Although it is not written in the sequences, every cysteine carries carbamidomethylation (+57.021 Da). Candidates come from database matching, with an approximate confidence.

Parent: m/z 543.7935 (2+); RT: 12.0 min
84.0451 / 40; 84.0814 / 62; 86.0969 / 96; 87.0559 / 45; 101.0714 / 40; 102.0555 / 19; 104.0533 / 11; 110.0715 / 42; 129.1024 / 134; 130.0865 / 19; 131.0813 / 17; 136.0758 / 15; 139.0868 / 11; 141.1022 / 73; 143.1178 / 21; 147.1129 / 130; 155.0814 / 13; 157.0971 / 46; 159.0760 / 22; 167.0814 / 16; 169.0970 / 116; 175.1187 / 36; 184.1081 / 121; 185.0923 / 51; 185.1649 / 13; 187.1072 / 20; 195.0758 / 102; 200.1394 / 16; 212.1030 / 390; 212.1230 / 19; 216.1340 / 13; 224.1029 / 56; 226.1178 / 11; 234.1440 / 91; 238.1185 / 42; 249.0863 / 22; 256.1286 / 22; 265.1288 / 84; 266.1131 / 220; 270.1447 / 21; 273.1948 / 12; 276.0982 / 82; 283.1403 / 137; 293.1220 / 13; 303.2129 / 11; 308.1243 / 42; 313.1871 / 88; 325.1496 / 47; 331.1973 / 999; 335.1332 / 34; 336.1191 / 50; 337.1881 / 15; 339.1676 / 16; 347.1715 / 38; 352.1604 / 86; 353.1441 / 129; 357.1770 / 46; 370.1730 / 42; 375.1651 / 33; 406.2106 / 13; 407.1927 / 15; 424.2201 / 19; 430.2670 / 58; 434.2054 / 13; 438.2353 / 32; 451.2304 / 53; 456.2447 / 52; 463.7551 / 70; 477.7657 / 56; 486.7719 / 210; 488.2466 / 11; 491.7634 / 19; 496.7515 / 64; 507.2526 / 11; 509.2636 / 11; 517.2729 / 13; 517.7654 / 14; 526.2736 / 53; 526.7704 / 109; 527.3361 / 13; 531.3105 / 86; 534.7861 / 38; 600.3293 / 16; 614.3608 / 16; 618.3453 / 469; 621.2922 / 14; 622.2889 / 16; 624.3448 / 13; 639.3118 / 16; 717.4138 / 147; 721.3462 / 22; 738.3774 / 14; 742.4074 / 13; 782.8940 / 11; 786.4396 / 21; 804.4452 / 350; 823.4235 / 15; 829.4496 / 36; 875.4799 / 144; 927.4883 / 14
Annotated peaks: 147.1129 y1; 234.1440 y2; 331.1973 y3; 430.2670 y4; 531.3105 y5; 618.3453 y6; 717.4138 y7; 804.4452 y8; 875.4799 y9; 486.7719 y10²⁺; 212.1030 b2; 283.1403 b3; 370.1730 b4; 129.1024 y1-H2O; 130.0865 y1-NH3; 216.1340 y2-H2O; 313.1871 y3-H2O; 600.3293 y6-H2O; 786.4396 y8-H2O; 477.7657 y10-H2O²⁺; 195.0758 b2-NH3; 265.1288 b3-H2O; 266.1131 b3-NH3; 352.1604 b4-H2O; 353.1441 b4-NH3; 451.2304 b5-H2O; 639.3118 b7-H2O; 738.3774 b8-H2O; 87.0559 a1; 184.1081 a2; 534.7861 precursor-H2O²⁺; 131.0813 internal AS-CO; 141.1022 internal PA-CO; 157.0971 internal PS-CO; 159.0760 internal AS; 167.0814 internal PS-H2O; 169.0970 internal PA; 185.0923 internal PS; 187.1072 internal SV; 238.1185 internal PAS-H2O; 256.1286 internal PAS; 84.0814 Imm-K-NH3
Leading candidate: NPASVSTVPSK
How sure: 0.99
Close rivals: -
Elemental formula: C46H79N13O17 | Precursor mass error: +0.7 ppm | Explained intensity: 75% | Bonds covered: 10 of 10 | From protein: Mitochondrial antiviral-signaling protein (MAVS, Q7Z434) | Residues: 315-325 | Order taken from the database: none

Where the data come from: The sample analysed here came from Homo sapiens. The sample: run type: fraction series; strain: Hep3B; material: cells; health: hepatocellular carcinoma; method: Q Exactive, data-dependent LC-MS/MS; fraction: fraction 21. Acquired with HCD fragmentation.